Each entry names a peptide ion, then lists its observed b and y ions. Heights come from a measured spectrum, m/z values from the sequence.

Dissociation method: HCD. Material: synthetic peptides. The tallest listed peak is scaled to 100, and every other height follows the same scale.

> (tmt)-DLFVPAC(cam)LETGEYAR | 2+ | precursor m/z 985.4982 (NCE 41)
175.119 30 y1
246.156 4 y2
345.197 100 b1
409.219 15 y3
458.281 77 b2
595.283 7 y5
605.350 81 b3
696.331 18 y6
704.418 35 b4
825.374 3 y7
872.508 5 b6
938.458 4 y8
1032.539 4 b7
1098.488 4 y9
1169.526 4 y10
1266.578 39 y11
1365.647 6 y12
1512.715 5 y13
1625.799 5 y14

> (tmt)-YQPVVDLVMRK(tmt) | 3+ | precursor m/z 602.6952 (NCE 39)
332.212 3 y3(2+)
376.276 36 y1
381.747 2 y4(2+)
393.234 23 b1
438.289 100 y5(2+)
495.802 2 y6(2+)
521.292 50 b2
545.336 3 y7(2+)
594.870 4 y8(2+)
618.345 1 b3
643.397 31 y9(2+)
663.417 2 y3
707.426 9 y10(2+)
717.413 12 b4
762.486 1 y4
816.482 10 b5
875.570 5 y5
931.509 30 b6
990.597 3 y6
1044.593 3 b7
1089.665 2 y7
1143.661 1 b8
1188.734 1 y8
1285.786 7 y9

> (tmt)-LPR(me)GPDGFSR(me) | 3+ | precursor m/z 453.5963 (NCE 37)
189.135 32 y1
276.167 7 y2
305.716 12 b3(2+)
334.226 3 b4(2+)
343.254 81 b1
346.672 17 y6(2+)
375.182 3 y7(2+)
423.235 11 y3
440.266 83 b6(2+)
468.777 14 b7(2+)
480.257 100 y4
508.767 28 y9(2+)
542.311 11 b8(2+)
585.827 12 b9(2+)
595.283 36 y5
692.336 19 y6
749.358 37 y7

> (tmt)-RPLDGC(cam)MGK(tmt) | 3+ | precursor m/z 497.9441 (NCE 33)
193.639 4 b1(2+)
282.672 2 y3(2+)
298.708 2 b3(2+)
356.221 100 b4(2+)
362.688 2 y4(2+)
376.276 10 y1
384.732 7 b5(2+)
386.271 6 b1
433.297 62 y2
464.747 13 b6(2+)
530.267 6 b7(2+)
553.780 3 y8(2+)
558.778 2 b8(2+)
564.338 28 y3
711.435 7 b4
724.368 4 y4
768.457 2 b5
781.390 32 y5
896.417 3 y6
928.487 1 b6
1106.554 2 y8

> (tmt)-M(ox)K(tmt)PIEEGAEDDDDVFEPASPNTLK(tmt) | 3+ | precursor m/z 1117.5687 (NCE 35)
367.735 2 b2(2+)
376.276 47 y1
377.206 3 b1
401.255 9 y5(2+)
444.771 4 y6(2+)
472.804 3 b4(2+)
489.360 23 y2
528.816 9 y8(2+)
537.325 6 b5(2+)
590.407 22 y3
601.846 7 b6(2+)
630.357 3 b7(2+)
665.876 6 b8(2+)
704.450 11 y4
716.406 2 y11(2+)
730.397 8 b9(2+)
734.464 8 b2
787.910 9 b10(2+)
801.503 84 y5
845.424 9 b11(2+)
888.535 32 y6
902.937 10 b12(2+)
944.600 3 b4
959.572 11 y7
960.451 68 b13(2+)
1009.985 17 b14(2+)
1010.981 2 y16(2+)
1056.625 100 y8
1073.643 3 b5
1083.519 6 b15(2+)
1148.041 7 b16(2+)
1185.668 13 y9
1202.686 3 b6
1330.744 1 b8
1332.736 17 y10
1431.804 3 y11
1546.831 1 y12
1919.894 2 b13

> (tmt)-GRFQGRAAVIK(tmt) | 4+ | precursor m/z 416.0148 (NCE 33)
222.150 10 b2(2+)
245.184 3 y2(2+)
311.186 13 b6(3+)
334.865 3 b7(3+)
358.544 6 b8(3+)
359.714 2 b4(2+)
376.276 100 y1
388.224 2 b5(2+)
391.567 5 b9(3+)
429.261 5 b10(3+)
466.275 1 b6(2+)
472.316 7 y7(2+)
489.360 63 y2
536.345 6 y8(2+)
537.312 2 b8(2+)
586.846 4 b9(2+)
588.428 8 y3
590.361 1 b3
609.880 7 y9(2+)
643.388 3 b10(2+)
659.465 3 y4
730.502 2 y5

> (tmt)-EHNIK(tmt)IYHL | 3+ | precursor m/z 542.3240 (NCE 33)
132.102 1 y1
248.639 1 b2(2+)
269.161 47 y2
305.661 13 b3(2+)
359.213 5 b1
362.203 6 b4(2+)
432.224 13 y3
451.787 3 y5(2+)
496.272 7 b2
508.329 1 y6(2+)
540.832 54 b5(2+)
545.308 4 y4
565.350 1 y7(2+)
597.374 68 b6(2+)
610.315 6 b3
633.880 1 y8(2+)
678.906 100 b7(2+)
723.399 3 b4
747.435 4 b8(2+)
902.566 3 y5

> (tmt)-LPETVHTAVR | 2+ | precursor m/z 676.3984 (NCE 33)
175.119 19 y1
343.254 55 b1
446.272 1 y4
453.766 5 b6(2+)
504.290 10 b7(2+)
505.275 7 y9(2+)
539.808 6 b8(2+)
569.350 2 b3
583.331 2 y5
589.343 7 b9(2+)
670.397 2 b4
682.399 1 y6
769.466 8 b5
783.447 8 y7
906.525 2 b6
912.490 2 y8
1009.543 100 y9
1078.609 2 b8

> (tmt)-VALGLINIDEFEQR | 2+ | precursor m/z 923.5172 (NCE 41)
175.119 47 y1
303.178 75 y2
329.239 100 b1
400.276 96 b2
432.220 7 y3
513.360 32 b3
570.381 63 b4
579.289 27 y4
683.465 52 b5
708.331 63 y5
796.549 17 b6
823.358 7 y6
910.592 16 b7
936.442 4 y7
1023.676 3 b8
1050.485 7 y8
1138.703 5 b9
1163.569 5 y9
1267.746 2 b10
1276.653 3 y10
1333.675 8 y11
1446.759 2 y12
1517.796 4 y13

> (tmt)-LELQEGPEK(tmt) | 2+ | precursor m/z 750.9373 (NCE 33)
343.254 55 b1
376.276 71 y1
472.297 78 b2
585.381 49 b3
602.371 31 y3
659.393 100 y4
713.440 34 b4
788.435 48 y5
842.482 64 b5
916.494 34 y6
1029.578 37 y7
1125.599 32 b8
1158.620 60 y8

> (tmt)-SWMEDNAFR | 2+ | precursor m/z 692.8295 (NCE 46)
175.119 100 y1
317.202 69 b1
322.187 14 y2
393.224 12 y3
503.282 52 b2
507.267 69 y4
622.294 12 y5
634.322 37 b3
751.337 4 y6
763.365 20 b4
878.392 58 b5
882.377 6 y7
992.435 13 b6
1063.472 2 b7
1068.457 3 y8

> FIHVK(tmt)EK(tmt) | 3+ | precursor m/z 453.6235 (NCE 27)
261.160 5 b2
376.276 10 y1
398.219 26 b3
427.776 11 b5(2+)
431.792 69 y3(2+)
481.326 87 y4(2+)
492.297 3 b6(2+)
497.287 5 b4
505.318 13 y2
549.855 100 y5(2+)
606.397 2 y6(2+)

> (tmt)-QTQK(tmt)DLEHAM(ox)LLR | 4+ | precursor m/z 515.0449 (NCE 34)
175.119 24 y1
288.203 6 y2
358.229 7 b1
378.713 7 y6(2+)
401.287 12 y3
459.276 5 b2
472.800 8 b4(2+)
480.273 17 b8(3+)
499.776 2 y8(2+)
503.952 6 b9(3+)
530.314 100 b5(2+)
548.323 5 y4
552.964 5 b10(3+)
586.856 29 b6(2+)
619.360 12 y5
628.354 3 b12(3+)
651.377 92 b7(2+)
719.906 4 b8(2+)
756.419 3 y6
850.472 1 y12(2+)
885.461 3 y7